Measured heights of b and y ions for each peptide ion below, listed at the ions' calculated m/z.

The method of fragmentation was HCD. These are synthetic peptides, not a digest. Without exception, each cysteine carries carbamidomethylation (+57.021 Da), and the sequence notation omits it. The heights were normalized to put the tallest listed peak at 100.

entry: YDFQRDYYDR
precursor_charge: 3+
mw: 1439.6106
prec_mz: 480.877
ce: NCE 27
m_z: [175.1190, 279.0975, 290.1459, 444.2039, 453.2092, 508.2332, 581.7675, 616.2725, 639.2809, 731.2995, 988.4159]
int: [7, 7, 2, 4, 5, 11, 79, 4, 100, 2, 3]
ion: ["y1", "b2", "y2", "y6(2+)", "y3", "y7(2+)", "y8(2+)", "y4", "y9(2+)", "y5", "b7"]

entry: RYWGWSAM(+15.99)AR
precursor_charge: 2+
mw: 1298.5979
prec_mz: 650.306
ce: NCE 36
m_z: [175.1190, 246.1561, 320.1717, 375.1795, 506.2510, 563.2725, 737.3399, 749.3518, 794.3614, 836.3839, 907.4210, 980.4407, 1054.4563, 1143.5040]
int: [100, 34, 10, 4, 11, 20, 3, 33, 11, 29, 53, 9, 8, 8]
ion: ["y1", "y2", "b2", "b5(2+)", "b3", "b4", "y6", "b5", "y7", "b6", "b7", "y8", "b8", "y9"]

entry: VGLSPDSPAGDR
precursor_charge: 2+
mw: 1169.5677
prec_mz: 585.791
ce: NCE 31
m_z: [157.0972, 175.1190, 270.1812, 347.1674, 357.2133, 407.6881, 418.2045, 451.2041, 515.2573, 602.2892, 717.3162, 814.3690, 901.4010, 1014.4850, 1071.5065]
int: [13, 9, 14, 2, 14, 39, 1, 21, 17, 36, 13, 100, 34, 3, 9]
ion: ["b2", "y1", "b3", "y3", "b4", "y8(2+)", "y4", "y9(2+)", "y5", "y6", "y7", "y8", "y9", "y10", "y11"]

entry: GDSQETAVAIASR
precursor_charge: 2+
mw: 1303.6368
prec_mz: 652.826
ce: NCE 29
m_z: [173.0557, 175.1190, 260.0877, 262.1510, 333.1881, 388.1463, 446.2722, 517.1889, 517.3093, 523.2855, 566.8015, 616.3777, 618.2366, 687.4148, 689.2737, 788.4625, 859.3792, 917.5051, 972.4633, 1045.5636, 1132.5957]
int: [9, 6, 7, 11, 50, 6, 28, 11, 78, 4, 2, 61, 6, 63, 7, 100, 4, 76, 2, 6, 3]
ion: ["b2", "y1", "b3", "y2", "y3", "b4", "y4", "b5", "y5", "y10(2+)", "y11(2+)", "y6", "b6", "y7", "b7", "y8", "b9", "y9", "b10", "y10", "y11"]

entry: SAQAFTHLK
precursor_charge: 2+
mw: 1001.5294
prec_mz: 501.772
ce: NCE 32
m_z: [147.1128, 159.0764, 260.1969, 287.1350, 323.1896, 358.1721, 397.2558, 422.7374, 458.2560, 498.3035, 606.2882, 645.3719, 716.4090, 743.3471, 844.4676, 856.4312, 915.5047]
int: [37, 57, 19, 21, 2, 11, 25, 16, 13, 27, 2, 40, 100, 9, 38, 10, 3]
ion: ["y1", "b2", "y2", "b3", "y5(2+)", "b4", "y3", "y7(2+)", "y8(2+)", "y4", "b6", "y5", "y6", "b7", "y7", "b8", "y8"]

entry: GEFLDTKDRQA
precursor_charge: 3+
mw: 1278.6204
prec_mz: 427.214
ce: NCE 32
m_z: [187.0713, 218.1135, 309.1719, 334.1397, 359.6957, 374.2146, 417.2092, 473.7513, 489.2416, 547.2855, 617.3365, 718.3842, 833.4112, 946.4952]
int: [38, 2, 11, 3, 69, 21, 53, 57, 61, 55, 32, 53, 100, 10]
ion: ["b2", "y2", "y5(2+)", "b3", "y6(2+)", "y3", "y7(2+)", "y8(2+)", "y4", "y9(2+)", "y5", "y6", "y7", "y8"]

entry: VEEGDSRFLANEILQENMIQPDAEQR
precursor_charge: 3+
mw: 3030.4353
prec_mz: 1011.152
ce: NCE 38
m_z: [175.1190, 229.1183, 303.1775, 358.1721, 432.2201, 503.2572, 517.2511, 609.7911, 618.2842, 674.3124, 715.3369, 773.3424, 843.3955, 920.4108, 956.4796, 1033.4949, 1087.5200, 1104.5320, 1201.5630, 1218.5750, 1330.6056, 1347.6176, 1458.6642, 1460.7015, 1571.7483]
int: [44, 23, 58, 3, 9, 99, 3, 3, 16, 11, 100, 9, 27, 6, 32, 13, 13, 13, 17, 12, 14, 39, 4, 10, 3]
ion: ["y1", "b2", "y2", "y6(2+)", "y3", "y4", "b9(2+)", "b11(2+)", "y5", "b12(2+)", "y6", "b7", "y7", "b8", "y8", "b9", "y9", "b10", "y10", "b11", "y11", "b12", "y12", "b13", "y13"]

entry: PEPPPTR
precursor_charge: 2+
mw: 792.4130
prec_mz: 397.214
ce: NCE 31
m_z: [175.1190, 227.1026, 235.6397, 284.1661, 373.2194, 470.2722, 567.3250, 696.3675]
int: [10, 29, 26, 78, 14, 36, 100, 6]
ion: ["y1", "b2", "y4(2+)", "y5(2+)", "y3", "y4", "y5", "y6"]